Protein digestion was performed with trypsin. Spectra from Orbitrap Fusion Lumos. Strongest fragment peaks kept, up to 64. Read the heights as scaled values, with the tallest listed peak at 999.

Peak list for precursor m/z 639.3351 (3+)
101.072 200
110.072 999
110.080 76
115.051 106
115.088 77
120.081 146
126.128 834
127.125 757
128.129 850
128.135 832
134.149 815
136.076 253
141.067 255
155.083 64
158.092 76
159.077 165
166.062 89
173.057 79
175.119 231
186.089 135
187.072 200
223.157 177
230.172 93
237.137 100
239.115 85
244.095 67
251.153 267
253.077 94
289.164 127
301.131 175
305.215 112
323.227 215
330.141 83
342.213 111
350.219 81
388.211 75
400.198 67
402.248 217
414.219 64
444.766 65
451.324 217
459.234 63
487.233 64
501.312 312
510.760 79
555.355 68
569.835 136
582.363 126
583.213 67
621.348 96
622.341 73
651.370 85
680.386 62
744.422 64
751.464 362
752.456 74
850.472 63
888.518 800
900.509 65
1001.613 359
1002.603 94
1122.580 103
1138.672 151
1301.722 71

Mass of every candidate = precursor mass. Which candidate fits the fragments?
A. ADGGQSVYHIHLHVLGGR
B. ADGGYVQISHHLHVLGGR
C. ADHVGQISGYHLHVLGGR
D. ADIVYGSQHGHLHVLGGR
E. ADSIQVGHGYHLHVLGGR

Option A.

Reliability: 0.99
Fragment ions: 175.12 = y1, 289.16 = y3, 402.25 = y4, 501.31 = y5, 751.46 = y7, 888.52 = y8, 444.77 = y8²⁺, 1001.61 = y9, 1138.67 = y10, 569.84 = y10²⁺, 1301.72 = y11, 651.37 = y11²⁺, 744.42 = y13²⁺, 187.07 = b2, 244.10 = b3, 158.09 = y1-NH3, 621.35 = y6-NH3, 159.08 = a2, 330.14 = internal GGQS, 350.22 = internal LHV, 388.21 = internal HIH, 400.20 = internal VYH, 414.22 = internal YHI, 487.23 = internal SVYH, 101.07 = imm Q, 110.07 = imm H, 136.08 = imm Y